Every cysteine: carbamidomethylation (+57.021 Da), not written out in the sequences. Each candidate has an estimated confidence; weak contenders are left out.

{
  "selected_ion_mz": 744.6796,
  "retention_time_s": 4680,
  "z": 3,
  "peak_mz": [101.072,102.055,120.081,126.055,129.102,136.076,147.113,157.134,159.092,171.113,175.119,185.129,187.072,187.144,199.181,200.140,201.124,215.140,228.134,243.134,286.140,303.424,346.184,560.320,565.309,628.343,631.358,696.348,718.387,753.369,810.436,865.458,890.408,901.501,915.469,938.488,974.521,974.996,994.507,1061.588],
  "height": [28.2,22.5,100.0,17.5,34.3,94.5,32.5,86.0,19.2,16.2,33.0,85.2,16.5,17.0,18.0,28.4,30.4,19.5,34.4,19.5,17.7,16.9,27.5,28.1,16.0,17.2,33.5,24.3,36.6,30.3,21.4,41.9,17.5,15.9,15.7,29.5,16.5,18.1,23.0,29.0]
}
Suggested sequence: GCASYQNLCALEFSATLGNR (confidence 0.90)
Elemental formula: C93H146N28O32S2; Theoretical neutral mass: 2231.0099 Da; Bonds covered: 7 of 19; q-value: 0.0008; Protein's organism: Mus musculus; Measured neutral mass: 2231.017 Da; Order taken from the database: G1-L11, T16-L17, G18-N19
What each peak is: 175.119 y1, 346.184 y3, 560.320 y5, 631.358 y6, 718.387 y7, 865.458 y8, 994.507 y9, 101.072 Imm-Q, 102.055 Imm-E, 120.081 Imm-F, 136.076 Imm-Y

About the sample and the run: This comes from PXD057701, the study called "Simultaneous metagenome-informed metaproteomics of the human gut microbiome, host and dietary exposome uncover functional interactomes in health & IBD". Organisms in this study: Homo sapiens and Mus musculus. Cleavage enzyme: trypsin. Ions fragmented via HCD.